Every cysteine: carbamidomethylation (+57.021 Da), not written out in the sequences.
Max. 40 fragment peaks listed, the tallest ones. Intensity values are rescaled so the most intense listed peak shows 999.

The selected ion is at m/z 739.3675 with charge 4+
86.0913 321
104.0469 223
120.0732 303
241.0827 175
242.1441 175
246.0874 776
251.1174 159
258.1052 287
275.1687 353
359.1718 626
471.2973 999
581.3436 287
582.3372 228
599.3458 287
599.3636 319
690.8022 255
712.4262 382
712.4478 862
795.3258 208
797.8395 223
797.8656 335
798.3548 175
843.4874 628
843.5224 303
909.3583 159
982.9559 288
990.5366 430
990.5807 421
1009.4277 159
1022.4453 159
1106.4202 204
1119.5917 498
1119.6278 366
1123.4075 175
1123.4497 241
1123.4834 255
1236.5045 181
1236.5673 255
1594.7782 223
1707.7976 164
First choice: MNIINGGEHADNNVDIQEFMIQPVGAK
Probability: 0.90
Modified residues: none
Error: +11.7 ppm
Matched intensity: 47%
Protein match: Enolase (eno, P0A6Q1)
Precursor neutral mass: 2953.441 Da
Specificity: one end was not made by the enzyme
Order not fixed by the main ion series: M1-N2, I4-N13, V14-D15, P23-V24, G25-K27
Peak identities: 471.2973 y5 | 246.0874 b2 | 843.4874 y8 | 359.1718 b3 | 1119.5917 y10 | 990.5366 y9 | 712.4262 y7 | 275.1687 y3 | 982.9559 b18 2+ | 258.1052 internal QE | 599.3458 y6 | 690.8022 b13 2+ | 797.8395 b15 2+ | 1707.7976 b16

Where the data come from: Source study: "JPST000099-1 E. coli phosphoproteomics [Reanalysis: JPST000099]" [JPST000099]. This sample is of Escherichia coli origin. Proteins were proteolysed with trypsin. These spectra were measured on TripleTOF 5600.